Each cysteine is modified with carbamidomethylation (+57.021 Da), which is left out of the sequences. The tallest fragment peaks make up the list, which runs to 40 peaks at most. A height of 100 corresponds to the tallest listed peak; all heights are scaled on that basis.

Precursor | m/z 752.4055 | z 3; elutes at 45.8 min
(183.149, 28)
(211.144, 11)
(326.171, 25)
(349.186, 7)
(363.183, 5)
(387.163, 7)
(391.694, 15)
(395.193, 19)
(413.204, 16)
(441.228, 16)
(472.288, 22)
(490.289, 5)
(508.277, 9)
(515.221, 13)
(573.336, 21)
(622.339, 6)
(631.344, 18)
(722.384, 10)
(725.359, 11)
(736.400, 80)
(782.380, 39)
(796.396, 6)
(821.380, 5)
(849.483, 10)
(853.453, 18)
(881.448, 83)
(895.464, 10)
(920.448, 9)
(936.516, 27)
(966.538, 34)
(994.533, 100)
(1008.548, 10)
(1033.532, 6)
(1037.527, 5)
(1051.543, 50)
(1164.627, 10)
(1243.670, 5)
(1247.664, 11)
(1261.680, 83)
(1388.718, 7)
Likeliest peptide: REDQPIGVIPIDSIYTPVSR
Match confidence: 90%
PTMs: none; Elemental formula: C100H163N27O32; Share of listed intensity explained: 6%; Cleavages seen: 5 of 19; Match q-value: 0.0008; Measured neutral mass: 2254.195 Da
Identified fragments:
(183.149, 28) = ?
(211.144, 11) = ?
(326.171, 25) = ?
(349.186, 7) = ?
(363.183, 5) = ?
(387.163, 7) = ?
(391.694, 15) = ?
(395.193, 19) = ?
(413.204, 16) = ?
(441.228, 16) = ?
(472.288, 22) = ?
(490.289, 5) = ?
(508.277, 9) = ?
(515.221, 13) = ?
(573.336, 21) = ?
(622.339, 6) = ?
(631.344, 18) = ?
(722.384, 10) = y6+
(725.359, 11) = ?
(736.400, 80) = ?
(782.380, 39) = ?
(796.396, 6) = b7+
(821.380, 5) = ?
(849.483, 10) = ?
(853.453, 18) = ?
(881.448, 83) = ?
(895.464, 10) = b8+
(920.448, 9) = ?
(936.516, 27) = ?
(966.538, 34) = ?
(994.533, 100) = ?
(1008.548, 10) = b9+
(1033.532, 6) = ?
(1037.527, 5) = y9+
(1051.543, 50) = ?
(1164.627, 10) = ?
(1243.670, 5) = ?
(1247.664, 11) = y11+
(1261.680, 83) = ?
(1388.718, 7) = ?

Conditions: Recorded for this sample: organism: Bacillus subtilis; material: purified RNA polymerase complex; genotype: RNAP from helD and rpoE (delta) deletion strain; treatment: none (RNAP alone); extract: SEC-enriched crosslinked peptides; fraction: SEC fraction 7. For digestion, trypsin was used. The spectra were recorded on Orbitrap Fusion Lumos.